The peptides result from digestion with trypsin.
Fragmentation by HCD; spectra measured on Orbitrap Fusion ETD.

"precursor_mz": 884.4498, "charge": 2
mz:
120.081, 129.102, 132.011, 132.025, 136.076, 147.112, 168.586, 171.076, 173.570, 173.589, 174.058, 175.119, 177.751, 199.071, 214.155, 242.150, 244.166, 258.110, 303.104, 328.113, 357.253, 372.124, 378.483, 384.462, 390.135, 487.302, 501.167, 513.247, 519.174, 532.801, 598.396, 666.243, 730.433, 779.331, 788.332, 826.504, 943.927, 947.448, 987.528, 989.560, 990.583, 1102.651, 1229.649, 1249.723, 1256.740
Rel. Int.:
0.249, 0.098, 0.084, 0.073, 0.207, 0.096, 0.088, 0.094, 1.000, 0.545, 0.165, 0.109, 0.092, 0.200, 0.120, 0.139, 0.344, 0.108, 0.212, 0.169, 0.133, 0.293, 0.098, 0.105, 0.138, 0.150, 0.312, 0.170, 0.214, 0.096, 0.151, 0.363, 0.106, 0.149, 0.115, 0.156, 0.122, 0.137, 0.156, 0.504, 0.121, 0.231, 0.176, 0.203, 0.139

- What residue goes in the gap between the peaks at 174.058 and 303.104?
  The separation is 129.046, consistent with glutamate (E) at residue mass 129.043.

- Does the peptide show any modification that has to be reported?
  Yes, it bears acetylation on the N-terminus.

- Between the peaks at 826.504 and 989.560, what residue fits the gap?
  A residue mass of 163.063, that of tyrosine (Y), matches the observed gap of 163.056.

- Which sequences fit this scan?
  (ac)-MESEFLYDLLQLPK [99%]

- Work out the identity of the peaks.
  147.112	y1 +K
244.166	y2 +P
357.253	y3 +L
598.396	y5 +LQ
826.504	y7 +DL
989.560	y8 +Y
1102.651	y9 +L
1249.723	y10 +F
174.058	b1 +(ac)-M
303.104	b2 +E
390.135	b3 +S
519.174	b4 +E
666.243	b5 +F
779.331	b6 +L
129.102	y1-H2O
372.124	b3-H2O
501.167	b4-H2O
214.155	internal LQ-CO
242.150	internal LQ
120.081	imm F
136.076	imm Y